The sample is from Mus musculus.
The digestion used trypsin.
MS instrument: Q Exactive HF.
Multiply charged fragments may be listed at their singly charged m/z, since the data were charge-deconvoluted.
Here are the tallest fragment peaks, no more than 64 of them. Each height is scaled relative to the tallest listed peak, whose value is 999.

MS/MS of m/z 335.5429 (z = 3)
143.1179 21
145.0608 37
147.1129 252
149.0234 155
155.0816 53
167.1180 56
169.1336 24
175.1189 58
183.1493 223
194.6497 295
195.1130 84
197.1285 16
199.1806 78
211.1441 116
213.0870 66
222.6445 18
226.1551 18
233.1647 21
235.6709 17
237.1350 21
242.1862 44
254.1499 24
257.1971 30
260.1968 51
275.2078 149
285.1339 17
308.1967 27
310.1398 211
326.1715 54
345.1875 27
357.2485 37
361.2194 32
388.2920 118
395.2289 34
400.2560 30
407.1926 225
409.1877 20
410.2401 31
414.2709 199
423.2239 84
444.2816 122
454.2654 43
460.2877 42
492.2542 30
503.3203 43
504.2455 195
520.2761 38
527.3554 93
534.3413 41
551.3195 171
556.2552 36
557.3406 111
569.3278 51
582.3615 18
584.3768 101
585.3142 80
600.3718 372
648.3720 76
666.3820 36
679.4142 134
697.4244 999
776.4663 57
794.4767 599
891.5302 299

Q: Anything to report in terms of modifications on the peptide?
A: No modifications to list.

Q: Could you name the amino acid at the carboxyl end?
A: K (lysine).

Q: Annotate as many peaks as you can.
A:
147.1129 → y(1)
275.2078 → y(2)
388.2920 → y(3)
194.6497 → y(3)++
503.3203 → y(4)
600.3718 → y(5)
697.4244 → y(6)
794.4767 → y(7)
891.5302 → y(8)
211.1441 → b(2)
308.1967 → b(3)
257.1971 → y(2)-H2O
582.3615 → y(5)-H2O
679.4142 → y(6)-H2O
776.4663 → y(7)-H2O
183.1493 → a(2)
167.1180 → internal PP-CO
195.1130 → internal PP
213.0870 → internal PD
242.1862 → internal IK
310.1398 → internal PPD
326.1715 → internal PDI
407.1926 → internal PPPD
423.2239 → internal PPDI
454.2654 → internal PDIK
504.2455 → internal PPPPD
520.2761 → internal PPPDI
551.3195 → internal PPDIK
648.3720 → internal PPPDIK

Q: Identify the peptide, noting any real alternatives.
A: LPPPPDIKK
Probability: 0.99